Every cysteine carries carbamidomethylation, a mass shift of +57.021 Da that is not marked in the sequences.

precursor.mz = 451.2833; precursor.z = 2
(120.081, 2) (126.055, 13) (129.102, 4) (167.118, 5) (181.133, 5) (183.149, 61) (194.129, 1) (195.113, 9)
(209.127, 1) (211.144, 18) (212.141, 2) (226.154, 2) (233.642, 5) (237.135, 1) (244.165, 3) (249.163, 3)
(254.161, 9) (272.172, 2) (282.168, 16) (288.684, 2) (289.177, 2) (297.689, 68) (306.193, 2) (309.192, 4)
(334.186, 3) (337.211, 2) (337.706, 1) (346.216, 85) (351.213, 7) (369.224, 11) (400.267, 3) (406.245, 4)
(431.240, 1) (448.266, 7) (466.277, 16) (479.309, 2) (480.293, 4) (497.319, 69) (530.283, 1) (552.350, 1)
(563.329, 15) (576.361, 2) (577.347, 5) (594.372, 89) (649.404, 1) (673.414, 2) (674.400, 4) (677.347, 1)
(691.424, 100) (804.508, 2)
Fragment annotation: 244.17 [y2 +PK], 400.27 [y3 +R], 497.32 [y4 +P], 249.16 [y4(2+)], 594.37 [y5 +P], 297.69 [y5(2+)], 691.42 [y6 +P], 346.22 [y6(2+)], 804.51 [y7 +L], 211.14 [b2 +PL], 129.10 [y1-18], 226.15 [y2-18], 479.31 [y4-18], 480.29 [y4-17], 577.35 [y5-17], 289.18 [y5-17(2+)], 674.40 [y6-17], 337.71 [y6-17(2+)], 369.22 [b7-18(2+)], 183.15 [a2], 167.12 [int(PP-28)], 195.11 [int(PP)], 254.16 [int(PR)], 351.21 [int(PPR)], 448.27 [int(PPPR)]
Top candidate: PLPPPRPK, near certain, 99%
Elemental formula: C43H72N12O9 | Error: -2.7 ppm | Matched intensity: 84% | Protein match: ADP-ribosylation factor-binding protein GGA1 (GGA1, Q9UJY5) | Protein's organism: Homo sapiens | Order taken from the database: P7-K8

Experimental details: Sample: Homo sapiens. Fragmentation | HCD.